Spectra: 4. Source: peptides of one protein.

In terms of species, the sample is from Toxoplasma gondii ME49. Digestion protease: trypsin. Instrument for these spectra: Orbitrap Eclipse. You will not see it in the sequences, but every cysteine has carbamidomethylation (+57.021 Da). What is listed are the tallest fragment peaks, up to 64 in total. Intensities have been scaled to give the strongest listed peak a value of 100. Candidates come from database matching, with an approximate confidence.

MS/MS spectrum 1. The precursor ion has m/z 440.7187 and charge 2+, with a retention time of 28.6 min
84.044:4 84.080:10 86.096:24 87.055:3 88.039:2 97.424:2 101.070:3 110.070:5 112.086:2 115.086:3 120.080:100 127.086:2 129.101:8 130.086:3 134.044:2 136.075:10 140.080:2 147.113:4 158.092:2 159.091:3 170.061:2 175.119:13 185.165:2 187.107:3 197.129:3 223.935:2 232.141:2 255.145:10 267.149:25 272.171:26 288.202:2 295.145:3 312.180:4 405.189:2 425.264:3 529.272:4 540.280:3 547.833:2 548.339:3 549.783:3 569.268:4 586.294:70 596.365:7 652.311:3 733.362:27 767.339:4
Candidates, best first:
1. FFGQEPR (very strong, 99%)
Identified fragments: 84.044 [Imm-E-H2O], 101.070 [Imm-Q], 112.086 [Imm-R-NH3], 120.080 [Imm-F], 158.092 [y1-NH3], 175.119 [y1], 255.145 [y2-NH3], 267.149 [a2], 272.171 [y2], 295.145 [b2], 529.272 [y4], 569.268 [y5-NH3], 586.294 [y5], 733.362 [y6]

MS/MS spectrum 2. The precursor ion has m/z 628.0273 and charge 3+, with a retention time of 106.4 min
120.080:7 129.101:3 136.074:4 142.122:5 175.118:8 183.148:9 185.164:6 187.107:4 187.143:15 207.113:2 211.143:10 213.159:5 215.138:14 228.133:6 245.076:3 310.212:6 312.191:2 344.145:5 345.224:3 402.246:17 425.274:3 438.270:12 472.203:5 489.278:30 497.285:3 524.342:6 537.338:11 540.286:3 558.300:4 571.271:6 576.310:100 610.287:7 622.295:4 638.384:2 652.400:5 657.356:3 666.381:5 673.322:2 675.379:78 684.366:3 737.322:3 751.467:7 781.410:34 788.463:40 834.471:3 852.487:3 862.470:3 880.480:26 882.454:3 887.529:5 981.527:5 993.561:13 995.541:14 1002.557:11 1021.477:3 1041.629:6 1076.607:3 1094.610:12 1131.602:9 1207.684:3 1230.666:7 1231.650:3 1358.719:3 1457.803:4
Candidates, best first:
1. ITPIVQVEDVLVSSGGIR (very strong, 99%)
Identified fragments: 175.118 [y1], 183.148 [internal PI-CO], 185.164 [internal IV-CO], 187.107 [internal VS], 187.143 [a2], 211.143 [internal PI], 213.159 [internal IV], 215.138 [b2], 228.133 [internal VQ], 245.076 [internal ED], 310.212 [internal PIV], 312.191 [b3], 344.145 [internal VED], 345.224 [y3], 402.246 [y4], 425.274 [b4], 438.270 [internal PIVQ], 472.203 [internal QVED], 489.278 [y5], 524.342 [b5], 537.338 [internal PIVQV], 558.300 [y6-H2O], 576.310 [y6], 652.400 [b6], 666.381 [internal PIVQVE], 675.379 [y7], 751.467 [b7], 788.463 [y8], 834.471 [y16^2], 887.529 [y9], 995.541 [b9], 1002.557 [y10], 1076.607 [b10-H2O], 1094.610 [b10], 1131.602 [y11], 1207.684 [b11], 1230.666 [y12], 1358.719 [y13], 1457.803 [y14]

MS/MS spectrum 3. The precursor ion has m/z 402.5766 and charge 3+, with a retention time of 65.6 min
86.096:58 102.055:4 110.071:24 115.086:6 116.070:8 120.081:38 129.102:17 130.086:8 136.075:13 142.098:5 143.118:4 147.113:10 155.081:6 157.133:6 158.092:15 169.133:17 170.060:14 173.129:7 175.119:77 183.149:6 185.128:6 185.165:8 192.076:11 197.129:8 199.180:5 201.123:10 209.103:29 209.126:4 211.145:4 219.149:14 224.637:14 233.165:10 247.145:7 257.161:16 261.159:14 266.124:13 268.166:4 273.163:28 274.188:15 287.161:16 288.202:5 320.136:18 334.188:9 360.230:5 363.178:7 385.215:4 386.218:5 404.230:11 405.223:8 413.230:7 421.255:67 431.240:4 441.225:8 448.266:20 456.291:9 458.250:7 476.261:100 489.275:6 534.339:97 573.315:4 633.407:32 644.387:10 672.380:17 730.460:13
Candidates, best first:
1. AHGPLPVIFVR (very strong, 99%)
Identified fragments: 86.096 [Imm-L/I], 110.071 [Imm-H], 120.081 [Imm-F], 155.081 [internal GP], 158.092 [y1-NH3], 169.133 [internal PV-CO], 175.119 [y1], 183.149 [internal PL-CO], 197.129 [internal PV], 209.103 [b2], 211.145 [internal PL], 219.149 [internal FV-CO], 233.165 [internal IF-CO], 247.145 [internal FV], 257.161 [y2-NH3], 261.159 [internal IF], 266.124 [b3], 268.166 [internal GPL], 274.188 [y2], 287.161 [b6^2], 360.230 [internal VIF], 363.178 [b4], 404.230 [y3-NH3], 405.223 [internal HGPL], 421.255 [y3], 448.266 [a5], 458.250 [b5-H2O], 476.261 [b5], 534.339 [y4], 573.315 [b6], 633.407 [y5], 644.387 [a7], 672.380 [b7], 730.460 [y6]

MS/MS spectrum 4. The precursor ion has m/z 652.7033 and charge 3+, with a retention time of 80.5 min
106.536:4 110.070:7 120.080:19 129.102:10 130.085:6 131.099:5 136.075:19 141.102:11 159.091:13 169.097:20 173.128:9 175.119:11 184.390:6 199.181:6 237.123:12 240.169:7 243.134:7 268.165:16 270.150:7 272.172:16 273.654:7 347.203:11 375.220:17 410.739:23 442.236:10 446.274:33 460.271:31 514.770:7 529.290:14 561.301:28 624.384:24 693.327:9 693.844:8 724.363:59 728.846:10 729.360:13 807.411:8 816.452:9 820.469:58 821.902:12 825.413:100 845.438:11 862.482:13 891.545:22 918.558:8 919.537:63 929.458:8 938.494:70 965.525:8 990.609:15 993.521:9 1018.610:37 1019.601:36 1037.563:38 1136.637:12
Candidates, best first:
1. SRPTPIPAVVLTYDVTAR (very strong, 99%)
Identified fragments: 136.075 [Imm-Y], 141.102 [internal PA-CO], 169.097 [internal PA], 175.119 [y1], 268.165 [internal PAV], 270.150 [b5^2], 347.203 [y3], 375.220 [b7^2], 410.739 [b8^2], 442.236 [b4], 446.274 [y4], 460.271 [b9^2], 561.301 [y5], 724.363 [y6], 807.411 [y7-H2O], 820.469 [b8], 825.413 [y7], 891.545 [a9], 919.537 [b9], 938.494 [y8], 990.609 [a10], 1018.610 [b10], 1037.563 [y9], 1136.637 [y10]

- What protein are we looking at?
  Transmembrane protein (TGME49_219810, S8G8I6).

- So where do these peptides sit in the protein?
  ITPIVQVEDVLVSSGGIR (137-154), SRPTPIPAVVLTYDVTAR (395-412), FFGQEPR (449-455), AHGPLPVIFVR (456-466).

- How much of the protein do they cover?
  The protein has 966 residues and they cover 54 of them (6%).